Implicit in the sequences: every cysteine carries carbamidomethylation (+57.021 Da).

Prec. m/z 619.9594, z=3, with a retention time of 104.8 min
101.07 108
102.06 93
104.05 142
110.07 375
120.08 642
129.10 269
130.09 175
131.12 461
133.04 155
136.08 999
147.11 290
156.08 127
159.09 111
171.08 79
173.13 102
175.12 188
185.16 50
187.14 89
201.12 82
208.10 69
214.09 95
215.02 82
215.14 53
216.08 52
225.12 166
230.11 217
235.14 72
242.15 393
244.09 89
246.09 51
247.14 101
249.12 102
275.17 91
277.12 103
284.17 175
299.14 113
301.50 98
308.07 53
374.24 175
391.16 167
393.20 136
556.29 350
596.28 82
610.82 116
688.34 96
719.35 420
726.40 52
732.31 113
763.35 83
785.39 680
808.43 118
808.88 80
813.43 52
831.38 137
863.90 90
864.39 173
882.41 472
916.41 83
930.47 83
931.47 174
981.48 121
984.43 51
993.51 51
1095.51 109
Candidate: IQFENMNVYYGSQHK [99%]
PTMs: none
Theoretical neutral mass: 1856.8516 Da
Precursor error: +2.6 ppm
Organism: Gallus gallus
Observed mass: 1856.856 Da
Peptide ends: one end was not made by the enzyme
Residues the ladder does not order: I1-Q2, F3-M6, G11-Q13
Fragment annotation:
147.11: y1
284.17: y2
556.29: y5
719.35: y6
882.41: y7
981.48: y8
1095.51: y9
242.15: b2
763.35: b6
129.10: y1-H2O
130.09: y1-NH3
864.39: y7-H2O
225.12: b2-NH3
244.09: int. EN
246.09: int. NM
249.12: int. FE-CO
277.12: int. FE
391.16: int. FEN
101.07: imm(Q)
102.06: imm(E)
104.05: imm(M)
110.07: imm(H)
120.08: imm(F)
136.08: imm(Y)

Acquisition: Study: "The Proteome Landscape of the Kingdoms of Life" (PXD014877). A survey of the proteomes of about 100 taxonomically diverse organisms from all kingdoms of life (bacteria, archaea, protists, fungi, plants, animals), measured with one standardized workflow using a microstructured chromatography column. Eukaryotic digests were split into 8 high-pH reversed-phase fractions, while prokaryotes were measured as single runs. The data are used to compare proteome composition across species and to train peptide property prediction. Experimental condition: organism: Gallus gallus; fraction: high-pH fraction 7. Digestion was done with trypsin. Data were collected with HCD fragmentation on Q Exactive.